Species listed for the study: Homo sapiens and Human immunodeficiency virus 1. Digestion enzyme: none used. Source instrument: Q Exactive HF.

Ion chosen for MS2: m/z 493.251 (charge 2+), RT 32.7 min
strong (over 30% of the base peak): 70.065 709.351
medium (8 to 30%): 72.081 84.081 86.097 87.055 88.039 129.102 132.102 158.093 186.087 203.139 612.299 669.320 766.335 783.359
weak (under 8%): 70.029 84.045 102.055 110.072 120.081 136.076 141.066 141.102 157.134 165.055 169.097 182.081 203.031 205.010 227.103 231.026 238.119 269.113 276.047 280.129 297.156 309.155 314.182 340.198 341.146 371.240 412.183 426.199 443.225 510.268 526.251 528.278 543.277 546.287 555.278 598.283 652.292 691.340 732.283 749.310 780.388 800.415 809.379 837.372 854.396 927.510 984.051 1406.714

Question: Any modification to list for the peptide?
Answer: No, nothing to report.

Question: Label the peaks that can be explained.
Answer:
70.065 → imm. P
84.045 → imm. E-18
84.081 → imm. K-17
86.097 → imm. L/I
87.055 → a1
102.055 → imm. E
132.102 → y1
158.093 → a2
186.087 → b2
203.139 → y2
227.103 → EP internal
297.156 → b3-17
314.182 → b3
341.146 → PEN internal
412.183 → PENA internal
426.199 → b4-17
443.225 → b4
526.251 → y5-17
543.277 → y5
652.292 → b6-17
669.320 → b6
766.335 → b7-17
783.359 → b7
800.415 → y7
837.372 → b8-17
854.396 → b8

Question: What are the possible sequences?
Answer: NAKEPENAL, probability 99%

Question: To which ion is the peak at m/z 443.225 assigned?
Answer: The identity of the m/z 443.225 peak is b4: the first 4 residues (NAKE), charge 1+.

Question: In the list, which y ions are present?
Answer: y1, y2, y5 and y7.